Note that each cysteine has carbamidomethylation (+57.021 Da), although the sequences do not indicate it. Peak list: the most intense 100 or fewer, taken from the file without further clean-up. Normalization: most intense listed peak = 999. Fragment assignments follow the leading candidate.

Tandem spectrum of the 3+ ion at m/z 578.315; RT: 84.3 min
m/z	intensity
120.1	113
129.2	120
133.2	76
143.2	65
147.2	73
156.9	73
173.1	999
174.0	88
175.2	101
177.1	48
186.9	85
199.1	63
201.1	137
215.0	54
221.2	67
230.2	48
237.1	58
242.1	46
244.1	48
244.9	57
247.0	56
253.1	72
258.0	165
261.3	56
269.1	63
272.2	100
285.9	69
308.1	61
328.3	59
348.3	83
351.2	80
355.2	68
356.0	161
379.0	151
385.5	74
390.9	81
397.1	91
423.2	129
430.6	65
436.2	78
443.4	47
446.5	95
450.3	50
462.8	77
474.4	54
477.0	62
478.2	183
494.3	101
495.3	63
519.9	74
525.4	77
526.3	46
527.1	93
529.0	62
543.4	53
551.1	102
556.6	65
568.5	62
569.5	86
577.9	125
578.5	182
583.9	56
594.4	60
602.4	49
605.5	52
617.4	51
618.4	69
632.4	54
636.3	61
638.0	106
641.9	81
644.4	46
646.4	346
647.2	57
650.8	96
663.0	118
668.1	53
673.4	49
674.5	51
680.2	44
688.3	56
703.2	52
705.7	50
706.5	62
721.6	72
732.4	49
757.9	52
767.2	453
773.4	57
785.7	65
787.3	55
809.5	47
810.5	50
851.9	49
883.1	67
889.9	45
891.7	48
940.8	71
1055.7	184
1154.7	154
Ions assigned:
ion	m/z
immonium F	120.1
y1-H2O	129.2
y1	147.2
a2	173.1
b2	201.1
a3	230.2
y3	423.2
y4	494.3
y11 2+	646.4
y6	706.5
y14 2+	767.2
y9	1055.7
y10	1154.7
Leading candidate: SIGAIHVFDSIVAFEK
P(correct): 99%
Modifications: none
Monoisotopic mass: 1731.9196 Da
Cleavages seen: 8 of 15
Stretches of unproven order: S1-I2, G3-I5, F8-S10, I11-V12, F14-E15

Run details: This sample is of Methylorubrum extorquens PA1 origin. The sample: strain: PA1; material: bacterial cells. Digestion protease: trypsin. Which instrument and fragmentation? Orbitrap Fusion and HCD. Expect fragment mass errors of up to 0.5 m/z.